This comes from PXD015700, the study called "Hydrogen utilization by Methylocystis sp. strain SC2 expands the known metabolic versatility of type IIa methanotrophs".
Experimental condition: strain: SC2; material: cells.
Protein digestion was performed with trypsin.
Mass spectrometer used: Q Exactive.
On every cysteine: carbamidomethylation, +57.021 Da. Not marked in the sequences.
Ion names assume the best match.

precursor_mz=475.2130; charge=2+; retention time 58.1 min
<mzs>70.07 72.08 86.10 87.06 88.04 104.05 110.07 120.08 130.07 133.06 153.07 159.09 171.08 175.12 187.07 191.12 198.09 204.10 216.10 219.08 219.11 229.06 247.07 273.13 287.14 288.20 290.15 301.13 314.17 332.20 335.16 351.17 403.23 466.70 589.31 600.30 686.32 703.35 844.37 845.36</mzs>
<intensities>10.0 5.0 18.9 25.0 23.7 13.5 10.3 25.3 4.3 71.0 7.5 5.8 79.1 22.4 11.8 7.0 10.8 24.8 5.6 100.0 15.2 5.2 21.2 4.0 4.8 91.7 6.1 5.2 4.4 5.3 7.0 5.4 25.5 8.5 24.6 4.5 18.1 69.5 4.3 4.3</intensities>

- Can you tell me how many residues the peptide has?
  The peptide has 7 residues.

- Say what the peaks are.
  219.08 = a(2); 288.20 = y(2); 703.35 = y(5); 403.23 = y(3); 87.06 = imm. N; 589.31 = y(4); 88.04 = a(1); 175.12 = y(1); 247.07 = b(2); 86.10 = imm. L/I; 686.32 = y(5)-NH3; 104.05 = imm. M; 466.70 = precursor-NH3++; 159.09 = imm. W; 229.06 = b(2)-H2O; 301.13 = int NW; 273.13 = int NW-CO

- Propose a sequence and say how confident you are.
  DMNWDIR
Certainty: high, 99%
Lower-ranked matches: none

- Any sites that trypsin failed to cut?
  Count: 0.

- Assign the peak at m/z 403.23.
  m/z 403.23, ion y(3), the last 3 residues (DIR), charge 1+.

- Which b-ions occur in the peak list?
  b2.

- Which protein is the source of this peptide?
  Uncharacterized protein (LMG27198_31150, A0A9W6GW00, Methylocystis echinoides), residues 81 to 87; it is shared, with other genes numbering 2.